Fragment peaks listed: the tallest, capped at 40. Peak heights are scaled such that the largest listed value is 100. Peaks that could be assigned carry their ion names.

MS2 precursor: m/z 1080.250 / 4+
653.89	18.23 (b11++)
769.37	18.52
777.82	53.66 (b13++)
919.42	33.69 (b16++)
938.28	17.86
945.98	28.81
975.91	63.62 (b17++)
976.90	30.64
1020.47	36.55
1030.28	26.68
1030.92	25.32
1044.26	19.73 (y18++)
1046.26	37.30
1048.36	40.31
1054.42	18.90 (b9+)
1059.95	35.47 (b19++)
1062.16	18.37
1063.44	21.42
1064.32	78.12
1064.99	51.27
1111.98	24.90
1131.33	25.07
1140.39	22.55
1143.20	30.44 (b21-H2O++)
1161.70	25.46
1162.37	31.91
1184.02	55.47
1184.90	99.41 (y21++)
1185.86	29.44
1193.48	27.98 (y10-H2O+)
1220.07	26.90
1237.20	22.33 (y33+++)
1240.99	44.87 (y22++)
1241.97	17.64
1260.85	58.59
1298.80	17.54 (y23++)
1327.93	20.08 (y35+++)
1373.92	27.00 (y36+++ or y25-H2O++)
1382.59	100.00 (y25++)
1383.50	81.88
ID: KAHC(cam)LSEVEHDTM(ox)PADLPAIAADFVEDQEVC(cam)KNYAEAK 90%
Calculated mass: 4316.9664 Da; Matched intensity: 43%; Bonds covered: 10 of 37; Organism: Mus musculus; Measured neutral mass: 4316.971 Da; Order not shown by the fragments: K1-H3, C4-L5, S6-E9, H10-D11, T12-M13, P14-A15, P18-A19, A21-K38

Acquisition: The sample was taken from Mus musculus. The sample: strain: CD-1; material: seminal vesicle; health: orchidectomized; treatment: vehicle (corn oil); time: 5 days daily injection, 24 h after last dose. For digestion, trypsin was used. What were the spectra measured on? LTQ Orbitrap Velos. Expect fragment mass errors of up to 0.5 m/z.